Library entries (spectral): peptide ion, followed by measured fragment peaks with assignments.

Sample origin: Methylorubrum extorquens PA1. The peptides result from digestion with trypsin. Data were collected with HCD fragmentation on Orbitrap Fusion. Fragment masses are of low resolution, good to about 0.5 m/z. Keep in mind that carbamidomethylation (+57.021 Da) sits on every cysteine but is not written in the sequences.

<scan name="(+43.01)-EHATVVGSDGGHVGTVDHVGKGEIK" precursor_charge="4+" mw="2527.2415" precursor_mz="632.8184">
<mz>110.2 129.2 130.2 147.0 171.2 173.1 209.1 254.1 260.1 267.1 310.1 365.7 372.1 381.1 434.2 492.8 506.4 510.5 530.8 563.2 564.4 574.5 575.2 576.3 579.0 581.4 585.4 586.3 590.1 591.1 592.0 596.0 600.7 609.0 611.1 613.4 615.4 617.3 618.1 620.2 623.9 628.7 644.2 650.1 669.7 670.6 680.8 713.7 716.9 730.6 737.5 757.3 780.8 786.3 795.7 831.7 852.3 853.4 864.0 867.7 916.2 925.2 945.6 974.8</mz>
<intensity>198 86 85 137 108 194 120 88 380 137 175 90 95 150 337 181 83 102 297 145 111 113 101 84 114 198 238 134 521 149 121 121 204 104 194 255 104 270 312 179 188 999 174 275 81 100 113 105 130 91 166 349 121 106 202 197 91 129 194 91 88 610 94 460</intensity>
<assignment>"imm. H" "y1-H2O" "" "y1" "" "b1" "" "" "y2" "" "b2" "" "" "b3" "y8++" "" "" "" "" "b5-H2O or y17-H2O+++" "" "y5" "" "" "" "b5" "" "" "" "" "" "b12++" "" "" "" "y6-H2O" "" "" "" "y12++" "" "prec-H2O++++" "" "" "" "" "" "" "" "y7" "b7" "b23+++" "" "" "y16++" "b17++" "" "" "" "y8" "" "y19++" "" "y20++"</assignment>
</scan>
Certainty: strong, 85%